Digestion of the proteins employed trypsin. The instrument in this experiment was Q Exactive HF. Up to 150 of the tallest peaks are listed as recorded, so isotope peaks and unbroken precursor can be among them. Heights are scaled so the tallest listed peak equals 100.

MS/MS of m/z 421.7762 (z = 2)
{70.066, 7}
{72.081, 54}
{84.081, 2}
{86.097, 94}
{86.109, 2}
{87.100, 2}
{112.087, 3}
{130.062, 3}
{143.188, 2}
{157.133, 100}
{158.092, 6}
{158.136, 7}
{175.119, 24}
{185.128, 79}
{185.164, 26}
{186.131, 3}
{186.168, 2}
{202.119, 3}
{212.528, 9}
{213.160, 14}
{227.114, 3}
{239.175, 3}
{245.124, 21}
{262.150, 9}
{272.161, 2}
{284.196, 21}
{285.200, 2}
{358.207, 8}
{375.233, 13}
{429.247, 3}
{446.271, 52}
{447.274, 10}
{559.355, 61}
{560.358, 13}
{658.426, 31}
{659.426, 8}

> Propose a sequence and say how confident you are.
ALVLALSR [secure, 99%]

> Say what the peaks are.
72.081 -> V immonium, 86.097 -> L/I immonium, 87.100 -> L/I immonium iso1, 112.087 -> R-NH3 immonium, 157.133 -> a2+, 158.092 -> y1-NH3+, 158.136 -> a2+ iso1, 175.119 -> y1+, 185.128 -> b2+, 185.164 -> int(LV-CO), 186.131 -> b2+ iso1, 186.168 -> int(LV-CO) iso1, 213.160 -> int(LV), 245.124 -> y2-NH3+, 262.150 -> y2+, 272.161 -> int(ALS), 284.196 -> b3+, 285.200 -> b3+ iso1, 358.207 -> y3-NH3+, 375.233 -> y3+, 429.247 -> y4-NH3+, 446.271 -> y4+, 447.274 -> y4+ iso1, 559.355 -> y5+, 560.358 -> y5+ iso1, 658.426 -> y6+, 659.426 -> y6+ iso1

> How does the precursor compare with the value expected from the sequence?
Calculated m/z 421.7765 implies an error of -0.8 ppm.

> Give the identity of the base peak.
At m/z 157.133 the ion is a2+, which denotes the first 2 residues (AL), charge 1+, minus CO.